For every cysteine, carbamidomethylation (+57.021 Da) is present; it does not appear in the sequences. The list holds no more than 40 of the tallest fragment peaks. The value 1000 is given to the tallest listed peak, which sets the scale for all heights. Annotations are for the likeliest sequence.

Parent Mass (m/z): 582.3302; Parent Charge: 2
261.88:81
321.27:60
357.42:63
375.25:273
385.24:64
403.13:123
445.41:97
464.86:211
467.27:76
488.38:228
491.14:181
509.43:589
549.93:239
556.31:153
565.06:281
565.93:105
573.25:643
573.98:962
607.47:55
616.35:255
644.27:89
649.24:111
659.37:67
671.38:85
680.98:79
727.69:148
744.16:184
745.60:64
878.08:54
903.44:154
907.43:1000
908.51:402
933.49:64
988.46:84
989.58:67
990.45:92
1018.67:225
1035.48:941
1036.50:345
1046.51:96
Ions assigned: y7 907.43, y8 1035.48, precursor-H2O(2+) 573.25, y8-H2O(2+) 509.43, y7 iso1 908.51, y8 iso1 1036.50, y3 375.25, y5 616.35, y4 488.38, b3-NH3 403.13, y7-H2O(2+) 445.41, b5-NH3 659.37
Assignment: KQYQQIISR
Assignment confidence: secure
Next best: none close
Matched intensity: 55% | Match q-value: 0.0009 | Protein's organism: Homo sapiens | Stretches of unproven order: Y3-Q4, I7-R9

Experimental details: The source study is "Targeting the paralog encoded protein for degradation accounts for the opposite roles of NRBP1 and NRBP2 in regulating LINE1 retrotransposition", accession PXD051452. The analysed material came from Homo sapiens. Recorded for this sample: strain: MCF-7; material: cells; extract: immunoprecipitate, in-gel trypsin digest. Digested with trypsin. Fragment masses are of low resolution, good to about 0.5 m/z.